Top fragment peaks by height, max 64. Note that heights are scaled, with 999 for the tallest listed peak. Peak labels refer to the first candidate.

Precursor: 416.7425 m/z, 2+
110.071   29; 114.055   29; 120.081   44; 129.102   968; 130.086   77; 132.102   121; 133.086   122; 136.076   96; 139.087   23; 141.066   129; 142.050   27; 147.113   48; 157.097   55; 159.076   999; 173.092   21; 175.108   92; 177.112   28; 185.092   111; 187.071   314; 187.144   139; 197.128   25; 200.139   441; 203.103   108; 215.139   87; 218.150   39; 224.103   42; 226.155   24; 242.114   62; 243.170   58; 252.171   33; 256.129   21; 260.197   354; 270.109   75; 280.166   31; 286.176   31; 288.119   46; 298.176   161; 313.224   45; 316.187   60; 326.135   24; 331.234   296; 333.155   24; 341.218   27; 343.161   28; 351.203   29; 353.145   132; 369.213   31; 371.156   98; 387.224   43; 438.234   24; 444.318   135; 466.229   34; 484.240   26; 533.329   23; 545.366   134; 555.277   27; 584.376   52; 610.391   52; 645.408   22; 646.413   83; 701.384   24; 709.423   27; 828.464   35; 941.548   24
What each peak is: 132.102 -> y1 +I, 260.197 -> y2 +K, 331.234 -> y3 +A, 444.318 -> y4 +I, 545.366 -> y5 +T, 646.413 -> y6 +T, 187.071 -> b2 +DA, 288.119 -> b3 +T, 701.384 -> b7, 243.170 -> y2-17, 313.224 -> y3-18, 270.109 -> b3-18, 371.156 -> b4-18, 484.240 -> b5-18, 555.277 -> b6-18, 159.076 -> a2, 173.092 -> int(AT), 175.108 -> int(TT-28), 185.092 -> int(TT-18), 187.144 -> int(TI-28), 197.128 -> int(TI-18), 200.139 -> int(AK), 203.103 -> int(TT), 215.139 -> int(TI), 286.176 -> int(TIA), 298.176 -> int(TTI-18), 316.187 -> int(TTI), 387.224 -> int(ATTI)
Suggested sequence: DATTIAKI, secure
Modifications: none
Chemical formula: C36H65N9O13
Theoretical neutral mass: 831.4702 Da
Mass error: +0.3 ppm
Bond coverage: 6 of 7
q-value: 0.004
Protein: Phosphatidylinositol 4,5-bisphosphate 3-kinase catalytic subunit gamma isoform (PIK3CG, P48736)
Residues: 884-891
Species: Homo sapiens
Observed mass: 831.470 Da
Residues the ladder does not order: D1-A2

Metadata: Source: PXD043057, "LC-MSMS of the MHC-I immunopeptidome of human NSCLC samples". Origin (species): Homo sapiens. Recorded for this sample: material: lung tumor tissue; clinical group: non-small cell lung carcinoma; extract: MHC class I immunoprecipitation (W6/32), eluted peptides. Keep in mind that nobody digested this sample with a protease before measuring it. The instrument in this experiment was orbitrap.